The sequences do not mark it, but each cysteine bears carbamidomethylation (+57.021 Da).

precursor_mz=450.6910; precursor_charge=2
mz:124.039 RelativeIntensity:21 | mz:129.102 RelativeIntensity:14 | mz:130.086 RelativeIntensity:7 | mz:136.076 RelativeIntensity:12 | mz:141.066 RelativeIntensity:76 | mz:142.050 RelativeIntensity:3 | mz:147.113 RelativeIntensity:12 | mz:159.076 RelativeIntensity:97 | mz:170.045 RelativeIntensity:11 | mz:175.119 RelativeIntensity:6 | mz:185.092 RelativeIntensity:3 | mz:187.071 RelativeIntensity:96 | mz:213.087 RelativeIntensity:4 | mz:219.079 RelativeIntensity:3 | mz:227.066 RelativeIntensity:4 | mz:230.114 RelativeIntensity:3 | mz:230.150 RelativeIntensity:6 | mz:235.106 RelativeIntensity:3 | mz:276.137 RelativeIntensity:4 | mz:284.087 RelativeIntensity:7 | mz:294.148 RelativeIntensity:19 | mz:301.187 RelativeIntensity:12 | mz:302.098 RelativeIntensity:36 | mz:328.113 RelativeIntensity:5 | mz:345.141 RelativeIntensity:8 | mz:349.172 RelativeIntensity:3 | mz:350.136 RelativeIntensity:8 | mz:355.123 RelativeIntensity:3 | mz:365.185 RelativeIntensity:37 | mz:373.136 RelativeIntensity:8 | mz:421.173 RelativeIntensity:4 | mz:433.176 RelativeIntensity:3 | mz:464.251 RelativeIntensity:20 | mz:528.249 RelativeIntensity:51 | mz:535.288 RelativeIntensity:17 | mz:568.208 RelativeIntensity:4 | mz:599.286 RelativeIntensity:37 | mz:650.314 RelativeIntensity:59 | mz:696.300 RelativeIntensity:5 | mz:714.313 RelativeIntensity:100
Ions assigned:
- y1, 147.11
- y2, 294.15
- y3, 365.19
- y4, 528.25
- y5, 599.29
- y6, 714.31
- b2, 187.07
- b3, 302.10
- b4, 373.14
- y1-H2O, 129.10
- y1-NH3, 130.09
- y2-CH4SO, 230.15
- y2-H2O, 276.14
- y3-CH4SO, 301.19
- y4-CH4SO, 464.25
- y5-CH4SO, 535.29
- y6-CH4SO, 650.31
- y6-H2O, 696.30
- b3-H2O, 284.09
- b4-H2O, 355.12
- a2, 159.08
- a4, 345.14
- internal-AM[Oxidation], 219.08
- internal-AY, 235.11
- internal-DAY, 350.14
- internal-DAYA, 421.17
- Y immonium, 136.08
ID: GEDAYAM[Oxidation]K, probability 99%
Theoretical neutral mass: 899.3695 Da
Share of listed intensity explained: 82%
Bond coverage: 6 of 7
Precursor neutral mass: 899.367 Da
Stretches of unproven order: G1-E2

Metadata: The sample was prepared from Homo sapiens. Fragmentation mode: HCD.